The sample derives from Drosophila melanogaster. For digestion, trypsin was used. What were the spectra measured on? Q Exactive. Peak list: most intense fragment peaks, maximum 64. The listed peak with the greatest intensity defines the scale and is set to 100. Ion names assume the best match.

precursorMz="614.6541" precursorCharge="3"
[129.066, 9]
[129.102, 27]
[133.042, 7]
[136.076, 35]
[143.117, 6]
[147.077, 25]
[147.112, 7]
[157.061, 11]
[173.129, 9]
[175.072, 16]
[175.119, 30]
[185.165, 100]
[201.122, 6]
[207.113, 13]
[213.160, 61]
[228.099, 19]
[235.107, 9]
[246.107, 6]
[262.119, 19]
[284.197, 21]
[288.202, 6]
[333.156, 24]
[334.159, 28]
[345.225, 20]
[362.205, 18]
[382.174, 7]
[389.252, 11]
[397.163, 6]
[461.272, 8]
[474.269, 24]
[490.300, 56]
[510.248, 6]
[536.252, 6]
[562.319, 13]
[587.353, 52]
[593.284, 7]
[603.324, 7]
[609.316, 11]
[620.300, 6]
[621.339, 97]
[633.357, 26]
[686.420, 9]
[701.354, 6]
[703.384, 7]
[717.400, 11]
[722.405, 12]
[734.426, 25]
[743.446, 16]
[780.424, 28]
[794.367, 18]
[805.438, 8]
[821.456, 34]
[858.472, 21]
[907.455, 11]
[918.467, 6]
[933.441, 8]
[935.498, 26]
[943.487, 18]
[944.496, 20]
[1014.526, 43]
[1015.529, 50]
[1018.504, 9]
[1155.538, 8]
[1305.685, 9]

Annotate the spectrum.
175.12 y1 | 288.20 y2 | 389.25 y3 | 490.30 y4 | 621.34 y5 | 734.43 y6 | 821.46 y7 | 935.50 y8 | 1305.69 y11 | 717.40 y12^2+ | 175.07 b2 | 246.11 b3 | 794.37 b7 | 907.46 b8 | 603.32 y5-H2O | 918.47 y8-NH3 | 157.06 b2-H2O | 228.10 b3-H2O | 147.08 a2 | 136.08 immonium Y

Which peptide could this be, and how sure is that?
SSAYKEQLNSLMTTLR (99%)